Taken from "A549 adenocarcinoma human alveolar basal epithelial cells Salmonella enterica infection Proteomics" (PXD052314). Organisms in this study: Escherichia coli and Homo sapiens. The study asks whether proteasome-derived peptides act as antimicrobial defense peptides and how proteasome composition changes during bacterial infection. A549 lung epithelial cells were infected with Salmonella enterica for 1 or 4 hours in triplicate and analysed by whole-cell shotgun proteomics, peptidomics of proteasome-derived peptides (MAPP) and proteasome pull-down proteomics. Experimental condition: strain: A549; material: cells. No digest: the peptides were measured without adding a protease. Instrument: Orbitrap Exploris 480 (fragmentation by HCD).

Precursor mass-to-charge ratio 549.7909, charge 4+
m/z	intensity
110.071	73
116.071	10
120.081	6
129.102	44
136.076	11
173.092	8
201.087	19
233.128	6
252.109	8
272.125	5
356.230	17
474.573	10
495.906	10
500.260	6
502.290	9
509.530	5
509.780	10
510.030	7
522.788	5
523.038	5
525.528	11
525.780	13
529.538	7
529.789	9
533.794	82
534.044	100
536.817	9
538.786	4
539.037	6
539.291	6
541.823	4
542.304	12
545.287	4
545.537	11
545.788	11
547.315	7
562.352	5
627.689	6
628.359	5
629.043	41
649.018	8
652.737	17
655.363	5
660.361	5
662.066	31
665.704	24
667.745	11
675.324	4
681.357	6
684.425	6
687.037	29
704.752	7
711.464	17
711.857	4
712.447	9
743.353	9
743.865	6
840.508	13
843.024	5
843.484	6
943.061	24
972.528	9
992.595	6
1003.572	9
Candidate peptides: {"HNVRQTSM(ox)FPRDPKRLTP": 0.60}
Observed mass: 2195.134 Da
Peak identities:
* 116.071 = y1+
* 356.230 = y6++
* 649.018 = y16+++
* 687.037 = y17+++
* 252.109 = b2+
* 743.353 = b12++
* 495.906 = b12+++
* 533.794 = prec-CH4SO++++
* 545.287 = prec-H2O++++
* 545.537 = prec-NH3++++
* 110.071 = immonium H
* 120.081 = immonium F
* 534.044 = prec-CH4SO++++ isotope
* 545.788 = prec-NH3++++ isotope